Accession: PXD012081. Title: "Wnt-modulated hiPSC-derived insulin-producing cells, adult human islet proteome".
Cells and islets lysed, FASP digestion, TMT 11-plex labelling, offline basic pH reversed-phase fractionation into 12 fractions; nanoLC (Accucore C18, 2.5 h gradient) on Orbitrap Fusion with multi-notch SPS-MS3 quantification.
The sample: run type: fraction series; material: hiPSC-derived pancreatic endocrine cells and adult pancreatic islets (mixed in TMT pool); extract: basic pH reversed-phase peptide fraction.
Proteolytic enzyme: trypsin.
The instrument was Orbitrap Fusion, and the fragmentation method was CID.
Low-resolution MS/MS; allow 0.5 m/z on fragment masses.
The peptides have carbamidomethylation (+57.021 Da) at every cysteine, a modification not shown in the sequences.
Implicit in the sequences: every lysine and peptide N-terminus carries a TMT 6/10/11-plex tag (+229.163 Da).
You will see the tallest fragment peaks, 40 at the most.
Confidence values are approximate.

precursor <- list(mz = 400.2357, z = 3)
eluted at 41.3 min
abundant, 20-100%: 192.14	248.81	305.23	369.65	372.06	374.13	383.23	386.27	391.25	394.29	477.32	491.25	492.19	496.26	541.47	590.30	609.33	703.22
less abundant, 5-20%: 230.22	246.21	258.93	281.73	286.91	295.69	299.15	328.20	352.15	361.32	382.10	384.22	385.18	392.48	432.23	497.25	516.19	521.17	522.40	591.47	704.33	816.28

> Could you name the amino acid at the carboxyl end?
R, that is, arginine.

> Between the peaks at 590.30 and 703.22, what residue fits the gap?
A difference of 112.92 is observed; it matches leucine or isoleucine (L/I), residue mass 113.08.

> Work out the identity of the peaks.
246.21  y2 +AR
383.23  y3 +H
192.14  y3++
496.26  y4 +L
248.81  y4++
609.33  y5 +L
305.23  y5++
590.30  b3 +CSL
703.22  b4 +L
352.15  b4++
816.28  b5 +L
477.32  b6++ or b2
394.29  p-H2O+++
384.22  y3 isotope
497.25  y4 isotope
591.47  b3 isotope
704.33  b4 isotope

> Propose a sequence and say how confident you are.
CSLLLHAR (confident)

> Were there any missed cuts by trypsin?
None.